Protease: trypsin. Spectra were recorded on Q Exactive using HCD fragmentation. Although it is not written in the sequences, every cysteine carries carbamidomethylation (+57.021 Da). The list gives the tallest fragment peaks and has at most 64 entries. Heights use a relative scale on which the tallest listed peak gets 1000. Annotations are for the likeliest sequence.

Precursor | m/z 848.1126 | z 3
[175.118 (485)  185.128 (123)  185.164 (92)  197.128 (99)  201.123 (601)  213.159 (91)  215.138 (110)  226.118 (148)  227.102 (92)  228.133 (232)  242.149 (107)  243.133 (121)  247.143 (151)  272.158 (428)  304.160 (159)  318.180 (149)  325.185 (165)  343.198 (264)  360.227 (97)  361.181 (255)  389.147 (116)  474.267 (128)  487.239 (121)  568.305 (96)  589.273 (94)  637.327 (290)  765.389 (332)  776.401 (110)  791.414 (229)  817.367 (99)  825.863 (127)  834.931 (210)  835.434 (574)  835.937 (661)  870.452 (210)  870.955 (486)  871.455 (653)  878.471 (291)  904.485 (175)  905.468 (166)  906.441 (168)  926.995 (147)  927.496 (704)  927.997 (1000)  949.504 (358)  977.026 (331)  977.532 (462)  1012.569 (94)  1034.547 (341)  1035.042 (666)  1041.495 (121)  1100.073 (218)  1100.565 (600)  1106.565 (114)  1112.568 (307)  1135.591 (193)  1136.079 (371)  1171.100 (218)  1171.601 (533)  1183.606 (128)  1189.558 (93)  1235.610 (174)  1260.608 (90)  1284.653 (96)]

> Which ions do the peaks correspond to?
y1 175.118, y2 304.160, y3 361.181, y4 474.267, y5 637.327, y6 765.389, y7 878.471, y8 949.504, y9 1112.568, y10 1183.606, y11 1284.653, b2 228.133, b6-H2O 568.305

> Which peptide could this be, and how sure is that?
VQSGTIVGLGTGSTTAYAIQYIGER
Assignment confidence: firm
Other possibilities: none in contention